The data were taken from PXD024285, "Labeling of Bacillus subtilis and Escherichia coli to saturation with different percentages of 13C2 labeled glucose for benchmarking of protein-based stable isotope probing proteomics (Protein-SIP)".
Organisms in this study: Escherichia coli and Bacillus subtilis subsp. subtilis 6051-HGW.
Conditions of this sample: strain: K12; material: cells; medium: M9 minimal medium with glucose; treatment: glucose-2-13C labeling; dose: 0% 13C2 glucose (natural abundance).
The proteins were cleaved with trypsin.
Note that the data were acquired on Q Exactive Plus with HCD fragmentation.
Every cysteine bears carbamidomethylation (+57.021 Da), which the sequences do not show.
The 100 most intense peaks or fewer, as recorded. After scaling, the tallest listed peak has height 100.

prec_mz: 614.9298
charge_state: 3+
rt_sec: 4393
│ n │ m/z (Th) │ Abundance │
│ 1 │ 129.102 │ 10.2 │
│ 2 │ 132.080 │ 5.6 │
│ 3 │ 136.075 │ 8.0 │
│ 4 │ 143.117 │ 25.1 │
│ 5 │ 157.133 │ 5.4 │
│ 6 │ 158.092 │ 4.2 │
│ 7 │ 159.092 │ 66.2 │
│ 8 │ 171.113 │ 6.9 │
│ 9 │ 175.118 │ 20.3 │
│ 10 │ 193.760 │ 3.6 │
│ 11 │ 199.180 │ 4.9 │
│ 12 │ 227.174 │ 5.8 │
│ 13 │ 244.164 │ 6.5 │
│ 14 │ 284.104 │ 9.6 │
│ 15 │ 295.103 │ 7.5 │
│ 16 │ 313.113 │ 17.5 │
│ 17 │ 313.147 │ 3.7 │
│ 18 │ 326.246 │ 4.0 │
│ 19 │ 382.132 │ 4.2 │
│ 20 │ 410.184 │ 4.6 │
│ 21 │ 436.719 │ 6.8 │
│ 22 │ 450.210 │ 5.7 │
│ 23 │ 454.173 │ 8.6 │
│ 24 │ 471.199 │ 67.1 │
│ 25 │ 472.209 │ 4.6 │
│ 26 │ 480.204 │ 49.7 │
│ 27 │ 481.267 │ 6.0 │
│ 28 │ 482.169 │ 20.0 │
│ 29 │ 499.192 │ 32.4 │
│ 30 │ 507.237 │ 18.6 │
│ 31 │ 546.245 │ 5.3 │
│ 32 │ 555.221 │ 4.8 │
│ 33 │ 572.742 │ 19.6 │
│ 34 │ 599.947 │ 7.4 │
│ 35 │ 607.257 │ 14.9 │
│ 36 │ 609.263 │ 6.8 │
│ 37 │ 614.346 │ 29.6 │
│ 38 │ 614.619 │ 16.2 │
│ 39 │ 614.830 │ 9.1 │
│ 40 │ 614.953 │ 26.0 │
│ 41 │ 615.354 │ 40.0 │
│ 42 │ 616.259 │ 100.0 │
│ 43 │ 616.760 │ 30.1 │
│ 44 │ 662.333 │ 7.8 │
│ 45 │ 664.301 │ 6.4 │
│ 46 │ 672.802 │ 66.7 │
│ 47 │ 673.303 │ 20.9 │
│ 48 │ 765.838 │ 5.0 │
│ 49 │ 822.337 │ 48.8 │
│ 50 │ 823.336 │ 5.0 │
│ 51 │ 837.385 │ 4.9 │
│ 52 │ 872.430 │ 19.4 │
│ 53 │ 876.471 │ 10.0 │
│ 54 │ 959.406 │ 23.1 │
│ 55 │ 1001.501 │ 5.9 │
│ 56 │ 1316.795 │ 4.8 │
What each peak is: 175.118 y1 +R, 450.210 y4 +GSM, 507.237 y5 +G, 822.337 y8 +GEE, 959.406 y9 +H, 480.204 y9++, 572.742 y11++ +GQ, 672.802 y13++ +LS, 765.838 y14++ +W, 313.113 b3 +[-17.0265]-QSN, 499.192 b4 +W, 158.092 y1-NH3, 471.199 y9-H2O++, 607.257 y12-H2O++, 295.103 b3-H2O, 482.169 b4-NH3, 609.263 precursor-NH3+++, 159.092 immonium W, 673.303 y13++ iso1, 823.336 y8 iso1
Hits:
  [-17.0265]-QSNWLSGQHGEEGGSMR (99%)
Mods: cyclisation to pyroglutamate on the N-terminus; Theoretical neutral mass: 1841.7751 Da; Precursor mass error: -4.1 ppm; Taxon: Escherichia coli; Neutral mass: 1841.768 Da; Stretches of unproven order: Q1-N3, L5-S6, G7-Q8, G10-E12, G14-M16